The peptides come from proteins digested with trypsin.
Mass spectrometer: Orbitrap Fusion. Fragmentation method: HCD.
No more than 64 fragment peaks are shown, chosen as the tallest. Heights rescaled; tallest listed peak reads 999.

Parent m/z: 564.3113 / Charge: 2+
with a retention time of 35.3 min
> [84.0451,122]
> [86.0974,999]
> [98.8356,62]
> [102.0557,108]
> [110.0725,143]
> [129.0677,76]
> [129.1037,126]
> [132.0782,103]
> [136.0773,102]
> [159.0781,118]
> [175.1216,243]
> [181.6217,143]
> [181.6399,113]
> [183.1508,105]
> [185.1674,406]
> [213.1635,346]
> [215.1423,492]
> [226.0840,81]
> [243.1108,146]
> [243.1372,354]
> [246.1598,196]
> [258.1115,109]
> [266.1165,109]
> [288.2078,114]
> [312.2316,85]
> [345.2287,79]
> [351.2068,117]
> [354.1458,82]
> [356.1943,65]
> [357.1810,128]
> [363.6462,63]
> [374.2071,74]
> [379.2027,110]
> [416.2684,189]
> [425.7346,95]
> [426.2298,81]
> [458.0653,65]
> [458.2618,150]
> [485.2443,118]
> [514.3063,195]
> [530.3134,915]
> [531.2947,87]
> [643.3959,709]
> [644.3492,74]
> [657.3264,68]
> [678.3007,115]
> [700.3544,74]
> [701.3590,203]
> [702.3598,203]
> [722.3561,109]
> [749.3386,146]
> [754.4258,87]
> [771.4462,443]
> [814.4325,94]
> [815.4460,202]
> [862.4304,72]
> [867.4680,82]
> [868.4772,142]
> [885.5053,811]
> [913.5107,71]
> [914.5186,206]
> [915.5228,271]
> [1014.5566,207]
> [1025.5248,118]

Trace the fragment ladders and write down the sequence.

Neutral precursor mass: 1126.608 Da, from m/z 564.3113 at charge 2+.

y ladder as read from the C-terminus, with water plus a proton (19.018) as the base:
y1 175.1216: +156.1038 = R
y2 246.1598: +71.0382 = A
y3 345.2287: +99.0689 = V
y4 416.2684: +71.0397 = A
y5 530.3134: +114.0450 = N
y6 643.3959: +113.0825 = L/I
y8 885.5053: +242.1094 = a mass that would fit E + L/I, or N + Q
y9 1014.5566: +129.0513 = E
From the end of the y ladder to the whole peptide (MH+): 113.06 = L/I

b-ion series, N-terminus onward, starting at 1.007 (a proton):
b2 243.1372: +242.1299 = a mass that would fit E + L/I, or K + N
b3 357.1810: +114.0438 = N
b4 485.2443: +128.0633 = Q

Calculated mass 1126.609 Da; matched peptide LENQINAVAR. Caveat: nothing in these steps tells L from I.

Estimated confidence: 0.99
Fragment assignments: 84.0451 imm. E-H2O, 86.0974 imm. L/I, 102.0557 imm. E, 175.1216 y1, 215.1423 a2, 243.1108 NQ internal, 243.1372 b2, 246.1598 y2, 345.2287 y3, 357.1810 b3, 416.2684 y4, 485.2443 b4, 530.3134 y5, 643.3959 y6, 754.4258 y7-NH3, 868.4772 y8-NH3, 885.5053 y8, 1014.5566 y9